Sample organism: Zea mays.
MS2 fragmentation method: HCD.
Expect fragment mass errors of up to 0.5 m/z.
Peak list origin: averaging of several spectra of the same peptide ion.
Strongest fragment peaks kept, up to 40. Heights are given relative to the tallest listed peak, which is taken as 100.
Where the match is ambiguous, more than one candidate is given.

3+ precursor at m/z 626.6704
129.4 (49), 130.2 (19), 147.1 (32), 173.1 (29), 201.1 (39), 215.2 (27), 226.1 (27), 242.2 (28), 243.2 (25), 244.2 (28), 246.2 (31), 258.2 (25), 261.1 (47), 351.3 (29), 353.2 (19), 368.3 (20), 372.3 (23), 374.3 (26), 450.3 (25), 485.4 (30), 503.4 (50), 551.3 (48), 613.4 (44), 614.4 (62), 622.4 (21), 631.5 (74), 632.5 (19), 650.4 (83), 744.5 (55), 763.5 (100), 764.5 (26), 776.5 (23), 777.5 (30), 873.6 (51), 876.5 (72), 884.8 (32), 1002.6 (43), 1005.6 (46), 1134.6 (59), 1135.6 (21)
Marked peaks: 147.1 [y1] | 261.1 [y2] | 374.3 [y3] | 503.4 [y4] | 631.5 [y5] | 744.5 [y6] | 873.6 [y7] | 1002.6 [y8] | 201.1 [b2] | 551.3 [b5] | 650.4 [b6] | 763.5 [b7] | 876.5 [b8] | 1005.6 [b9] | 1134.6 [b10] | 244.2 [y2-NH3] | 485.4 [y4-H2O] | 613.4 [y5-H2O] | 173.1 [a2] | 622.4 [a6] | 632.5 [y5 M+1] | 764.5 [b7 M+1] | 1135.6 [b10 M+1]
Ranked matches: {"AEVNHVLLEEIQEINK": "secure, 99%"}